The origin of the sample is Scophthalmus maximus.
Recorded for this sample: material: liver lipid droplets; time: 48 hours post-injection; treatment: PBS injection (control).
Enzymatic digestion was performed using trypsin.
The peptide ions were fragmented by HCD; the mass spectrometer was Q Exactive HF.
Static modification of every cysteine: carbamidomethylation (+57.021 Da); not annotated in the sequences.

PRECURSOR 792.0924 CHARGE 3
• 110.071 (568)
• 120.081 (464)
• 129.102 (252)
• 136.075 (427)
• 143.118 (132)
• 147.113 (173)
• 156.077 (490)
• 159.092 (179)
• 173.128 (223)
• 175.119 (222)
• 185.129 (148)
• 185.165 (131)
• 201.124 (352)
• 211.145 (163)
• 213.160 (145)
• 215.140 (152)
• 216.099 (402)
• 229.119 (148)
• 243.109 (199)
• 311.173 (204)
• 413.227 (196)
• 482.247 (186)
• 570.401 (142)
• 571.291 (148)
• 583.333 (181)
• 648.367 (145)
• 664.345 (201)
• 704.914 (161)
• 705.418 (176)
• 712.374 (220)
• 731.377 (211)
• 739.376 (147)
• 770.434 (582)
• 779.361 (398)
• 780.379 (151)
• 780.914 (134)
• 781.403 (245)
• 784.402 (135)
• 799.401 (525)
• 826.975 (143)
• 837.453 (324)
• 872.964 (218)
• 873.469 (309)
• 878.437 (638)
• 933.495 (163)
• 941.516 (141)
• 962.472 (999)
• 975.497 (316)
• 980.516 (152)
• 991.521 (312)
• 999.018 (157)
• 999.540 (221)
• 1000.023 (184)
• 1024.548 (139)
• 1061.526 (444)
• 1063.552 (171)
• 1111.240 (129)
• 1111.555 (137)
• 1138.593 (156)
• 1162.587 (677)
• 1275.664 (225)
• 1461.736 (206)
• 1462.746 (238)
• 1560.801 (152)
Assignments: 110.07 = H immonium | 136.08 = Y immonium | 173.13 = a2 | 175.12 = y1 | 185.13 = internal LA | 185.17 = internal LV-CO | 201.12 = b2 | 213.16 = internal LV | 215.14 = internal TL | 216.10 = internal SQ | 311.17 = b3-H2O | 413.23 = y3 | 583.33 = y5 | 712.37 = y6 | 731.38 = y13^2 | 780.91 = y14^2 | 781.40 = y7-H2O | 799.40 = y7 | 837.45 = y15^2 | 872.96 = y16^2 | 873.47 = y16^2 isotope | 962.47 = y8 | 1061.53 = y9 | 1162.59 = y10 | 1275.66 = y11 | 1461.74 = y13 | 1462.75 = y13 isotope | 1560.80 = y14
Call: LSQSTLALVDALTVYSEAVHTR
ID confidence: 99%
Modified residues: none
Mass error: +0.6 ppm
Intensity explained: 52%
Cleavages seen: 14 of 21
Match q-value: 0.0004